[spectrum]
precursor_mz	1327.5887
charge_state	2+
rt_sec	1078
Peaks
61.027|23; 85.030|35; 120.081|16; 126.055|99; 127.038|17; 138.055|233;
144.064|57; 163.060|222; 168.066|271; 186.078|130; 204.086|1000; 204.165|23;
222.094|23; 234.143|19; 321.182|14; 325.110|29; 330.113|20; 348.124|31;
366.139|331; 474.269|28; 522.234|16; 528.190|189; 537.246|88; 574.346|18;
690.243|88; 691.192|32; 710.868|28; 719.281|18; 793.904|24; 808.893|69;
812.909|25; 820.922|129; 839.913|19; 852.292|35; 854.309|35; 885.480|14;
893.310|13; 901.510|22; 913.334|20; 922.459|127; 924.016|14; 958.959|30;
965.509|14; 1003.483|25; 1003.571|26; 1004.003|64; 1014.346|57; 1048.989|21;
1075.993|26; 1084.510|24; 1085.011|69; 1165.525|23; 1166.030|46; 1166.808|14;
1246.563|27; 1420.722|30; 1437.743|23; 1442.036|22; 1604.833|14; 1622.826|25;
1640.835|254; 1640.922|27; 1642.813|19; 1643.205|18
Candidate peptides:
  VQVFVTN(HexNAc2Hex5)LTDSSK	very likely
Mods: an N-glycan of composition HexNAc2Hex5 on N7
Precursor error: -4.2 ppm
Intensity explained: 67%
Backbone bonds with an ion: 4 of 12
Neutral mass: 2653.163 Da
Residues the ladder does not order: V1-F4, V5-L8, T9-D10, S12-K13
Fragment assignments: 234.143 -> y(2)+, 321.182 -> y(3)+, 537.246 -> y(5)+, 474.269 -> b(4)+, 901.510 -> b(8)+, 138.055 -> HexNAc fragment, 144.064 -> HexNAc fragment, 168.066 -> HexNAc-2H2O, 186.078 -> HexNAc-H2O, 204.086 -> HexNAc, 366.139 -> HexHexNAc, 528.190 -> Hex2HexNAc, 820.922 -> Y1++, 922.459 -> Y2++, 1003.483 -> Y3++, 1084.510 -> Y4++, 1165.525 -> Y5++, 1437.743 -> Y0+, 1640.835 -> Y1+, 120.081 -> immonium F, 1166.030 -> Y5++ isotope

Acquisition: Enzyme: trypsin. Precursor fragmentation: CID.